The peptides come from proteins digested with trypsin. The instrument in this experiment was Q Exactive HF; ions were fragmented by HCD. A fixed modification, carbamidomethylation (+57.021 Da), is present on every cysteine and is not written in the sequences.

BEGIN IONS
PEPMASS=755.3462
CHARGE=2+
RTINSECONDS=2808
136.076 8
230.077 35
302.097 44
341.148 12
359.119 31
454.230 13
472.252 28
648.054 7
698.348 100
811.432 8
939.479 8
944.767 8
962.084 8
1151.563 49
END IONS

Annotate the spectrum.
472.252 is y4, 698.348 is y6, 811.432 is y7, 939.479 is y8, 1151.563 is y10, 230.077 is b2, 359.119 is b3, 454.230 is int(PDQL)

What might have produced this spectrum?
NDEPDQLPEPAER - 0.99